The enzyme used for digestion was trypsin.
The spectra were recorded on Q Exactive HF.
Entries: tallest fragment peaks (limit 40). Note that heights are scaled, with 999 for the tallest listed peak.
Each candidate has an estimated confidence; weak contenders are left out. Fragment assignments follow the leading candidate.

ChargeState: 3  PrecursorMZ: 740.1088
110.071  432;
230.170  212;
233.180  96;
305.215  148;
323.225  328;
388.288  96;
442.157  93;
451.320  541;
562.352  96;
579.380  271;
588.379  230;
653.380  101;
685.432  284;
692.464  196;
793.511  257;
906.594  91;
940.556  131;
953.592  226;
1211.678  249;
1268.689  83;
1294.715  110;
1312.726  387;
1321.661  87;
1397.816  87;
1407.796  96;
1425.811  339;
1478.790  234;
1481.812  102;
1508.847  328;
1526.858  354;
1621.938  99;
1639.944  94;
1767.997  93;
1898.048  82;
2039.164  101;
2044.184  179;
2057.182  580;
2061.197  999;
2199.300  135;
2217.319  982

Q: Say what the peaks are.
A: y1 = 451.320, b6 = 1312.726, b8 = 1526.858, b7 = 1425.811, b8-H2O = 1508.847, y2 = 579.380, y4 = 793.511, b5 = 1211.678, b3 = 953.592, y3 = 692.464, cleaved tag = 305.215, b6-H2O = 1294.715, y10 = 1481.812, b9-H2O = 1621.938, b7-H2O = 1407.796, y2-NH3 = 562.352, b9 = 1639.944, b10 = 1767.997, y5 = 906.594, a7 = 1397.816

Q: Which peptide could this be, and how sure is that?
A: (+304.21)-K(+304.21)TDEETLTLQK(+304.21) 0.99

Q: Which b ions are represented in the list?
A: b3, b5, b6, b7, b8, b9 and b10.

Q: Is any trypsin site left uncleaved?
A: missed=1; after K1.

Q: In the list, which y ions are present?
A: y1, y2, y3, y4, y5 and y10.